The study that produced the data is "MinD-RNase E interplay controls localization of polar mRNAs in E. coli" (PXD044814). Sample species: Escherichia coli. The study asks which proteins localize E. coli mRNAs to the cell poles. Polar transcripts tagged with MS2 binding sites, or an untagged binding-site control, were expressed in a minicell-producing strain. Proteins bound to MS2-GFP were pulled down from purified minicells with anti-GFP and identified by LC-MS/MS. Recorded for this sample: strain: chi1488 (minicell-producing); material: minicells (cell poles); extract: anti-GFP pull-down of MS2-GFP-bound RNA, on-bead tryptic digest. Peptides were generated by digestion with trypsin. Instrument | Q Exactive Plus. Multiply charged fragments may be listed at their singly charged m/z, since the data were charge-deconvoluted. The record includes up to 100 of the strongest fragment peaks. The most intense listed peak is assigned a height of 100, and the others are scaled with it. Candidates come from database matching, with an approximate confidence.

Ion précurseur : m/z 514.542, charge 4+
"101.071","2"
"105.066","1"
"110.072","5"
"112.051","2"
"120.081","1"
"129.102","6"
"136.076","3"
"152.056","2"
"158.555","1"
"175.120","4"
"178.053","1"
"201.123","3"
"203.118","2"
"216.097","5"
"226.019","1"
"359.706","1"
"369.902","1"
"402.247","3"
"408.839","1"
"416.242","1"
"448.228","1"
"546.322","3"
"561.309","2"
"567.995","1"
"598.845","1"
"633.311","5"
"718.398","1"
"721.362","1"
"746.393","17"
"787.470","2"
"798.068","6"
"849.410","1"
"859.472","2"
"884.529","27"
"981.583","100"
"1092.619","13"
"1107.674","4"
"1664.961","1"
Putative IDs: {"GGAPAHAALLSQPPGSLKGGLR": "good, 90%"}
Modified residues: none
Calculated monoisotopic mass: 2054.1385 Da
Backbone bonds with an ion: 9 of 21
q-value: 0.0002
Species: Escherichia coli
Marked peaks: imm(Q) = 101.071 | imm(H) = 110.072 | y1 = 175.120 | int. LS = 201.123 | int. SQ = 216.097 | y4 = 402.247 | int. PAHAA = 448.228 | y11-H2O^2 = 546.322 | int. PAHAAL = 561.309 | y17^3 = 567.995 | y12^2 = 598.845 | b8 = 633.311 | a9 = 718.398 | b9 = 746.393 | y8 = 787.470 | b10 = 859.472 | y9 = 884.529 | y10 = 981.583 | y11-NH3 = 1092.619